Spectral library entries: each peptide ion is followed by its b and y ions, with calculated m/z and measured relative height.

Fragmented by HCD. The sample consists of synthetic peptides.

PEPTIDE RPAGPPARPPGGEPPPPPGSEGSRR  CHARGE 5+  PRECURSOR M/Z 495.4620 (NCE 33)
```text
(175.119 : 82) (y1)
(238.140 : 11) (y4 2+)
(240.140 : 35) (b5 2+)
(254.161 : 8) (b2)
(314.830 : 19) (y9 3+)
(325.198 : 25) (b3)
(347.181 : 69) (y10 3+)
(374.688 : 13) (y7 2+)
(379.532 : 127) (y11 3+)
(382.220 : 308) (b4)
(402.235 : 18) (b8 2+)
(411.883 : 107) (y12 3+)
(423.215 : 227) (y8 2+)
(446.574 : 13) (b14 3+)
(471.741 : 376) (y9 2+)
(475.274 : 13) (y4)
(520.268 : 432) (y10 2+)
(527.799 : 10) (b11 2+)
(556.310 : 154) (b12 2+)
(568.794 : 237) (y11 2+)
(609.647 : 12) (y18 3+)
(617.320 : 110) (y12 2+)
(620.831 : 1000) (b13 2+)
(633.326 : 18) (y19 3+)
(647.362 : 13) (b7)
(665.677 : 199) (y20 3+)
(669.357 : 118) (b14 2+)
(717.884 : 15) (b15 2+)
(748.370 : 12) (y7)
(835.916 : 12) (y17 2+)
(845.422 : 46) (y8)
(942.475 : 41) (y9)
(1039.528 : 14) (y10)
```

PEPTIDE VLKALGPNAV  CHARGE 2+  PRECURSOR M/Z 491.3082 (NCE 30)
```text
(118.086 : 301) (y1)
(189.123 : 385) (y2)
(213.160 : 520) (b2)
(303.166 : 36) (y3)
(340.229 : 132) (b7 2+)
(341.255 : 61) (b3)
(397.250 : 345) (b8 2+)
(400.219 : 183) (y4)
(412.292 : 273) (b4)
(432.769 : 196) (b9 2+)
(441.774 : 11) (y9 2+)
(457.241 : 405) (y5)
(525.376 : 348) (b5)
(570.325 : 85) (y6)
(582.397 : 229) (b6)
(641.362 : 65) (y7)
(679.450 : 15) (b7)
(769.457 : 1000) (y8)
(793.493 : 369) (b8)
(864.530 : 199) (b9)
(882.541 : 251) (y9)
```

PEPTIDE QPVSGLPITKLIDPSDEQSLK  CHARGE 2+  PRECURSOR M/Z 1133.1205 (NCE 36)
```text
(147.113 : 73) (y1)
(226.119 : 100) (b2)
(260.197 : 71) (y2)
(325.187 : 61) (b3)
(347.229 : 116) (y3)
(469.241 : 32) (b5)
(475.287 : 112) (y4)
(582.325 : 73) (b6)
(604.330 : 143) (y5)
(719.357 : 38) (y6)
(806.389 : 41) (y7)
(842.462 : 48) (y15 2+)
(903.442 : 1000) (y8)
(1018.469 : 174) (y9)
(1069.091 : 28) (y20 2+)
(1131.553 : 87) (y10)
(1244.637 : 94) (y11)
(1372.732 : 32) (y12)
(1473.780 : 60) (y13)
(1683.916 : 124) (y15)
```

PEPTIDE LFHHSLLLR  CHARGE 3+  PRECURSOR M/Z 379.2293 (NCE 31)
```text
(175.119 : 290) (y1)
(201.147 : 6) (y3 2+)
(261.160 : 19) (b2)
(268.142 : 14) (b4 2+)
(288.203 : 150) (y2)
(311.658 : 8) (b5 2+)
(368.200 : 7) (b6 2+)
(369.735 : 369) (y6 2+)
(398.219 : 72) (b3)
(401.287 : 307) (y3)
(438.264 : 290) (y7 2+)
(511.798 : 74) (y8 2+)
(514.371 : 189) (y4)
(535.278 : 8) (b4)
(601.403 : 792) (y5)
(622.310 : 35) (b5)
(735.394 : 24) (b6)
(738.462 : 1000) (y6)
(875.521 : 8) (y7)
```

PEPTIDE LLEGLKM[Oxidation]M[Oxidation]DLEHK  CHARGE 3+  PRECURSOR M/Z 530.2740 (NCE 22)
```text
(147.113 : 6) (y1)
(227.175 : 266) (b2)
(284.172 : 24) (y2)
(356.218 : 37) (b3)
(413.239 : 4) (b4)
(526.298 : 22) (y4)
(532.249 : 37) (y8 2+)
(588.791 : 23) (y9 2+)
(617.302 : 222) (y10 2+)
(641.325 : 18) (y5)
(681.823 : 1000) (y11 2+)
(721.855 : 15) (b12 2+)
(738.365 : 194) (y12 2+)
```

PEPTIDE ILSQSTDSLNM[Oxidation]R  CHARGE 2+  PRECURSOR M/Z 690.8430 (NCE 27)
```text
(175.119 : 48) (y1)
(227.175 : 748) (b2)
(314.207 : 184) (b3)
(322.154 : 63) (y2)
(376.174 : 7) (y6 2+)
(426.698 : 6) (y7 2+)
(436.197 : 254) (y3)
(442.266 : 82) (b4)
(470.214 : 20) (y8 2+)
(529.298 : 71) (b5)
(534.243 : 116) (y9 2+)
(549.281 : 127) (y4)
(577.759 : 479) (y10 2+)
(630.346 : 13) (b6)
(634.301 : 155) (y11 2+)
(636.313 : 337) (y5)
(745.373 : 39) (b7)
(751.340 : 327) (y6)
(832.405 : 17) (b8)
(852.388 : 459) (y7)
(939.420 : 1000) (y8)
(945.489 : 13) (b9)
(1059.532 : 7) (b10)
(1067.479 : 184) (y9)
(1154.511 : 991) (y10)
(1206.567 : 4) (b11)
(1267.595 : 54) (y11)
```

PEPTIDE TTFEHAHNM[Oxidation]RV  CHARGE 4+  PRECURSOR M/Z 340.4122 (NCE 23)
```text
(203.103 : 139) (b2)
(372.185 : 147) (y6 2+)
(386.182 : 860) (y9 3+)
(414.521 : 224) (b10 3+)
(419.865 : 802) (y10 3+)
(440.714 : 916) (y7 2+)
(505.235 : 1000) (y8 2+)
(535.266 : 325) (y4)
(578.769 : 747) (y9 2+)
(672.325 : 230) (y5)
(743.362 : 221) (y6)
```

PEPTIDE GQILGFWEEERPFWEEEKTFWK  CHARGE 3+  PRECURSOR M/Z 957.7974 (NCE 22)
```text
(147.113 : 35) (y1)
(186.087 : 919) (b2)
(299.171 : 943) (b3)
(333.192 : 20) (y2)
(412.255 : 263) (b4)
(469.277 : 79) (b5)
(480.261 : 17) (y3)
(581.308 : 32) (y4)
(616.345 : 119) (b6)
(641.809 : 26) (y9 2+)
(673.330 : 32) (b11 2+)
(709.403 : 22) (y5)
(763.869 : 72) (y11 2+)
(795.391 : 19) (b13 2+)
(802.425 : 44) (b7)
(838.446 : 27) (y6)
(841.920 : 68) (y12 2+)
(888.431 : 21) (b14 2+)
(906.441 : 67) (y13 2+)
(931.467 : 32) (b8)
(967.488 : 19) (y7)
(970.963 : 118) (y14 2+)
(1035.484 : 160) (y15 2+)
(1060.510 : 25) (b9)
(1128.523 : 382) (y16 2+)
(1202.058 : 240) (y17 2+)
(1230.568 : 1000) (y18 2+)
(1287.110 : 583) (y19 2+)
(1343.652 : 206) (y20 2+)
(1345.654 : 26) (b11)
(1526.731 : 34) (y11)
```

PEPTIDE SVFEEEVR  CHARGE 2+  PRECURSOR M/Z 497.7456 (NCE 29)
```text
(175.119 : 76) (y1)
(187.108 : 392) (b2)
(266.640 : 1) (y4 2+)
(274.187 : 146) (y2)
(331.161 : 3) (y5 2+)
(334.176 : 36) (b3)
(403.230 : 86) (y3)
(404.695 : 201) (y6 2+)
(454.230 : 6) (y7 2+)
(463.219 : 6) (b4)
(532.273 : 402) (y4)
(592.261 : 1) (b5)
(661.315 : 346) (y5)
(721.304 : 1) (b6)
(808.384 : 1000) (y6)
(907.452 : 4) (y7)
```

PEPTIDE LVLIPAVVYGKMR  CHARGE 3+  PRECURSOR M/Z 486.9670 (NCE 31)
```text
(175.119 : 18) (y1)
(213.160 : 236) (b2)
(306.159 : 9) (y2)
(326.244 : 77) (b3)
(327.673 : 8) (y5 2+)
(377.207 : 10) (y6 2+)
(426.742 : 50) (y7 2+)
(434.254 : 8) (y3)
(439.328 : 6) (b4)
(462.260 : 37) (y8 2+)
(491.276 : 75) (y4)
(510.787 : 1000) (y9 2+)
(567.329 : 80) (y10 2+)
(607.418 : 2) (b6)
(623.871 : 30) (y11 2+)
(654.339 : 134) (y5)
(673.405 : 8) (y12 2+)
(706.486 : 2) (b7)
(753.408 : 116) (y6)
(852.476 : 73) (y7)
(923.513 : 45) (y8)
(1020.566 : 169) (y9)
(1133.650 : 2) (y10)
```

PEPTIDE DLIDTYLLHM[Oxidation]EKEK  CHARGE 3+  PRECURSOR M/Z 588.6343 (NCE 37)
```text
(147.113 : 200) (y1)
(229.118 : 1000) (b2)
(276.155 : 155) (y2)
(342.202 : 47) (b3)
(404.250 : 144) (y3)
(409.197 : 78) (y6 2+)
(465.739 : 53) (y7 2+)
(522.281 : 113) (y8 2+)
(533.293 : 136) (y4)
(603.813 : 132) (y9 2+)
(654.337 : 172) (y10 2+)
(680.328 : 358) (y5)
(711.850 : 226) (y11 2+)
(768.392 : 158) (y12 2+)
(817.387 : 456) (y6)
(930.471 : 344) (y7)
(1043.555 : 173) (y8)
(1206.619 : 48) (y9)
(1307.666 : 17) (y10)
```

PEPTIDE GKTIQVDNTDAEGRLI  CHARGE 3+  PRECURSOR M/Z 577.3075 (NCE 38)
```text
(132.102 : 66) (y1)
(186.124 : 306) (b2)
(201.147 : 12) (y3 2+)
(245.186 : 73) (y2)
(264.661 : 12) (b5 2+)
(287.171 : 147) (b3)
(294.179 : 18) (y5 2+)
(329.698 : 16) (y6 2+)
(400.255 : 134) (b4)
(401.287 : 27) (y3)
(428.730 : 10) (b8 2+)
(458.309 : 1000) (y4)
(479.254 : 38) (b9 2+)
(528.314 : 122) (b5)
(587.351 : 735) (y5)
(627.382 : 104) (b6)
(658.388 : 973) (y6)
(742.409 : 106) (b7)
(773.415 : 477) (y7)
(856.452 : 85) (b8)
(874.463 : 89) (y8)
(988.506 : 44) (y9)
(1072.527 : 22) (b10)
(1103.533 : 35) (y10)
```